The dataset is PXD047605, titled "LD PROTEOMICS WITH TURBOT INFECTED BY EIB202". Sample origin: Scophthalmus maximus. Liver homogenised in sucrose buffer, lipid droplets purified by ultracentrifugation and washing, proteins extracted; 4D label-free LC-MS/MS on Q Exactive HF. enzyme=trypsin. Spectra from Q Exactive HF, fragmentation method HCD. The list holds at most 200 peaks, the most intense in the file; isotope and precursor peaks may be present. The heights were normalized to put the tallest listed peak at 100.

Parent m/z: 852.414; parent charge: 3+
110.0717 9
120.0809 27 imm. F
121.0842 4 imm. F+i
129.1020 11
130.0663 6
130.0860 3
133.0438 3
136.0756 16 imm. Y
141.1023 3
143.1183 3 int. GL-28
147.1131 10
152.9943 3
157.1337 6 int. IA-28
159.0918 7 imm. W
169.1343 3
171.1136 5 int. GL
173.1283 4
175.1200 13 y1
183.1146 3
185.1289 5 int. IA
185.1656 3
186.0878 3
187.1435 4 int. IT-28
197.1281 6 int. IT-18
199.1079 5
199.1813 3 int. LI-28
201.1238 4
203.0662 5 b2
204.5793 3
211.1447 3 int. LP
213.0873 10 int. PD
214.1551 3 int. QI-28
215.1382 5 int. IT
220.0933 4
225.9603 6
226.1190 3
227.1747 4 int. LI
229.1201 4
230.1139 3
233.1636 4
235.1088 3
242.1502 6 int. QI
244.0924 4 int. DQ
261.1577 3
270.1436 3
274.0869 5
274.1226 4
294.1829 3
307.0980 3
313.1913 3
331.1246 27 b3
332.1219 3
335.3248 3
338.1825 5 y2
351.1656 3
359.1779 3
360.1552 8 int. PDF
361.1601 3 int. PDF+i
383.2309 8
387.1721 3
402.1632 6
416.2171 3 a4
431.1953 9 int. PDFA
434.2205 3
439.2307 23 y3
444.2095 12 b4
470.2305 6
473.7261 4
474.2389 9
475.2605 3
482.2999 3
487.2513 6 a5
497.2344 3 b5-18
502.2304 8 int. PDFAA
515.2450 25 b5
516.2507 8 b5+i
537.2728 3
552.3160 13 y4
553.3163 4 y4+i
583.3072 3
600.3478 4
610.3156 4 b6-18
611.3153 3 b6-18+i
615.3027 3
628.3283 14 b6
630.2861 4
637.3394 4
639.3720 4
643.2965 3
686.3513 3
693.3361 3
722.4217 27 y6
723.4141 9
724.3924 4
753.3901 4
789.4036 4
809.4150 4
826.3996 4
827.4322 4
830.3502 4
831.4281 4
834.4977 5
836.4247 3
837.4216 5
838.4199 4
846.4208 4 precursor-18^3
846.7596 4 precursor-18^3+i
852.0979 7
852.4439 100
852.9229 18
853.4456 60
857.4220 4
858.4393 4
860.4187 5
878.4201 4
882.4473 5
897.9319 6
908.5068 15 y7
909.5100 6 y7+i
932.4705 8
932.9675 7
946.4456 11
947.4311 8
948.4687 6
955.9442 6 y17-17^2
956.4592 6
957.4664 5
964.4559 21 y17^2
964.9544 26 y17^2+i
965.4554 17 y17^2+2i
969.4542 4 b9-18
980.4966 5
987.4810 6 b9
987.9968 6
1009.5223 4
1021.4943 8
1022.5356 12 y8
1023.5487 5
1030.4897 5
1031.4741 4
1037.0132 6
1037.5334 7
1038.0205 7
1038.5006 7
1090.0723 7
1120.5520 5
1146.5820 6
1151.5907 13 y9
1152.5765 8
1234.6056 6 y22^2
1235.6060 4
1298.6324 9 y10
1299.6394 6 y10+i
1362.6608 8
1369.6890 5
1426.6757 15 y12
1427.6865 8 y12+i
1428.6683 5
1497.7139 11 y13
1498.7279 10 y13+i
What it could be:
- SDQIALPDFAAGAM[+15.9949]ENWGLITYR (0.99)
Modifications: oxidation on M14 | Explained intensity: 46% | Bonds covered: 18 of 22 | Neutral mass: 2554.220 Da | Residues the ladder does not order: P7-F9, G12-A13, G18-L19